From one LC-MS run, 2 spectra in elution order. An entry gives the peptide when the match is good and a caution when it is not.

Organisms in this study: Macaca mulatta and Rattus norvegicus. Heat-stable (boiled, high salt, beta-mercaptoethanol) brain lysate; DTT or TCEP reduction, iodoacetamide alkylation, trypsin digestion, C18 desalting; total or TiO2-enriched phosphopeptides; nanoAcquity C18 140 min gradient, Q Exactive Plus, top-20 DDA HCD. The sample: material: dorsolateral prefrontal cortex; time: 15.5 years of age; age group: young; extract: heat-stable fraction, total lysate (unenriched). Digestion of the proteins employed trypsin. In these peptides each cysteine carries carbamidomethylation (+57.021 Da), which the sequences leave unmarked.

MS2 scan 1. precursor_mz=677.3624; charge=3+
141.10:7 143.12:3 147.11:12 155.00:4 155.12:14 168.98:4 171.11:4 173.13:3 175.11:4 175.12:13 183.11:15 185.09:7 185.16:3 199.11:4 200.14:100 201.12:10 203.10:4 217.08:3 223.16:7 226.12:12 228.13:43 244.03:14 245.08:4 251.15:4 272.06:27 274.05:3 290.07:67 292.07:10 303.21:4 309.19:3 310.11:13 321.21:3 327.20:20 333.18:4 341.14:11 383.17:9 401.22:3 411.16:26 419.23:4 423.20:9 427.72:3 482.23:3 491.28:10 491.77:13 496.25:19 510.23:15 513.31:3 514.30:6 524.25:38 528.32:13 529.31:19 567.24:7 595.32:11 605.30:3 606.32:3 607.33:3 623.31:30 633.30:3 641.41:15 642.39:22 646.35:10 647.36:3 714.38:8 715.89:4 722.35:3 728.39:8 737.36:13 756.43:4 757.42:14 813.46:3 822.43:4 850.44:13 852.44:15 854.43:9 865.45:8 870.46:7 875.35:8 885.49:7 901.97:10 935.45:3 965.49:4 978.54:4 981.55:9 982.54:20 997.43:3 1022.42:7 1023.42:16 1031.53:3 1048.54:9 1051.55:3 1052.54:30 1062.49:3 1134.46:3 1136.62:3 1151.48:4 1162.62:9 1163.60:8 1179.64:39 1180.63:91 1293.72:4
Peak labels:
* 147.11 = y1
* 303.21 = y2
* 529.31 = y4
* 642.39 = y5
* 757.42 = y6
* 885.49 = y7
* 982.54 = y8
* 491.77 = y8++
* 1180.63 = y10
* 1293.72 = y11
* 647.36 = y11++
* 715.89 = y12++
* 852.44 = y15++
* 901.97 = y16++
* 228.13 = b2
* 327.20 = b3
* 737.36 = b7
* 850.44 = b8
* 1048.54 = b10
* 1162.62 = y10-H2O
* 1163.60 = y10-NH3
* 309.19 = b3-H2O
* 200.14 = a2
* 310.11 = internal-GDH
* 341.14 = internal-PQD
* 411.16 = internal-TGDH
* 423.20 = internal-GDHI
Top hit: NLVTGDHIPTPQDLPQ(deam)RK
Posterior probability: 75%
Competing matches: NLVTGDHIPTPQ(deam)DLPQRK, 15%
Neutral mass: 2029.065 Da

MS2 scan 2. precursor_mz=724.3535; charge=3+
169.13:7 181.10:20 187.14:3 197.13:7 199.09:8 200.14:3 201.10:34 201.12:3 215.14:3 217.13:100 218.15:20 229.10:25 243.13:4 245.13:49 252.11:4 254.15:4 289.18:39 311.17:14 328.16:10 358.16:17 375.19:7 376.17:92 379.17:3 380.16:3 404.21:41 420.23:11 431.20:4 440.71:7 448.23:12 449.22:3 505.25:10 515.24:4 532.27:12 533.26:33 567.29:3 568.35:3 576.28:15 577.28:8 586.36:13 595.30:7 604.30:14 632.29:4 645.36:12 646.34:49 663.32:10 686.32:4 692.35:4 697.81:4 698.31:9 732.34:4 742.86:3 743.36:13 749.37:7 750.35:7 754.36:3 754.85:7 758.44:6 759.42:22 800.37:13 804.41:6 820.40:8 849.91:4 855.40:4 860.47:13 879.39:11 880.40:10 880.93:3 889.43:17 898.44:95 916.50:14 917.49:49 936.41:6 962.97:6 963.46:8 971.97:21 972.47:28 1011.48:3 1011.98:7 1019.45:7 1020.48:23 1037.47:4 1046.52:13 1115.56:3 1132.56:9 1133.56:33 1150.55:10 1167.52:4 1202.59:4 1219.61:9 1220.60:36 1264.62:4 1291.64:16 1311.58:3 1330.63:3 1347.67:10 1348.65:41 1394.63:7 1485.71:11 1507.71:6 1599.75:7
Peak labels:
* 218.15 = y2
* 289.18 = y3
* 404.21 = y4
* 533.26 = y5
* 646.34 = y6
* 759.42 = y7
* 860.47 = y8
* 917.49 = y9
* 1046.52 = y10
* 1133.56 = y11
* 567.29 = y11++
* 1220.60 = y12
* 1291.64 = y13
* 1348.65 = y14
* 1485.71 = y15
* 743.36 = y15++
* 1599.75 = y16
* 800.37 = y16++
* 849.91 = y17++
* 898.44 = y18++
* 971.97 = y19++
* 229.10 = b2
* 376.17 = b3
* 686.32 = b6
* 880.40 = b8
* 440.71 = b8++
* 1311.58 = b13
* 200.14 = y2-H2O
* 201.12 = y2-NH3
* 515.24 = y5-H2O
* 1115.56 = y11-H2O
* 1202.59 = y12-H2O
* 1330.63 = y14-H2O
* 889.43 = y18-H2O++
* 962.97 = y19-H2O++
* 963.46 = y19-NH3++
* 1011.48 = y20-H2O++
* 1011.98 = y20-NH3++
* 358.16 = b3-H2O
* 1020.48 = b10-H2O
* 1394.63 = b14-H2O
* 697.81 = b14-H2O++
* 1507.71 = b15-H2O
* 754.36 = b15-H2O++
* 754.85 = b15-NH3++
* 201.10 = a2
* 169.13 = internal-PV-CO
* 187.14 = internal-TL-CO
* 197.13 = internal-PV
* 215.14 = internal-TL
* 217.13 = internal-PF-CO
* 243.13 = internal-LQ(deam)
* 245.13 = internal-PF
* 252.11 = internal-NH
* 311.17 = internal-PVN
* 380.16 = internal-NHGA
* 448.23 = internal-PVNH
* 505.25 = internal-PVNHG
* 576.28 = internal-PVNHGA
* 692.35 = internal-PFPVNH
* 972.47 = y19++ M+1
Top hit: MPFPVNHGASSEGTLLQ(deam)DAAK
Posterior probability: 98%
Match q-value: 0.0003
Neutral mass: 2170.039 Da